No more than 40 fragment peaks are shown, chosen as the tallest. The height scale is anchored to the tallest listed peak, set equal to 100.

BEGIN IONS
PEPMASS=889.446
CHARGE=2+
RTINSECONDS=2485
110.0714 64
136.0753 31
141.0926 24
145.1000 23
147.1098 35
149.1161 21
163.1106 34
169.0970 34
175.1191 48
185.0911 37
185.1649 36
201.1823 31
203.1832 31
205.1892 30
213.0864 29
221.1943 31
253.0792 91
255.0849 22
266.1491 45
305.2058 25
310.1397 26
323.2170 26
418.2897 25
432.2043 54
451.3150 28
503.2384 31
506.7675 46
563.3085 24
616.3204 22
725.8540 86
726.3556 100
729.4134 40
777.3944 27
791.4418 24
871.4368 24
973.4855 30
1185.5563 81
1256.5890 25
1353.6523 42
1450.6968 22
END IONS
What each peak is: 175.1191: y1; 432.2043: y3; 503.2384: y4; 616.3204: y5; 729.4134: y6; 973.4855: y8; 1185.5563: y10; 1256.5890: y11; 1353.6523: y12; 1450.6968: y13; 725.8540: y13++; 185.1649: a2; 266.1491: int(PPA); 310.1397: int(DPP); 726.3556: y13++ M+1
Shortlist:
  VIDPPAPDEDILAPC[+57.0215]R | very high, 99%
Formula: C77H124N20O26S | Monoisotopic mass: 1776.8716 Da | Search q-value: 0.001

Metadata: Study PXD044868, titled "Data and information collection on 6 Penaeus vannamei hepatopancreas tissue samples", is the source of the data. Organism(s): Penaeus vannamei. Sample conditions: material: hepatopancreas; treatment: white spot syndrome virus infection; time: 12 h post infection. The proteins had been digested by trypsin. Analysis was carried out on Q Exactive HF.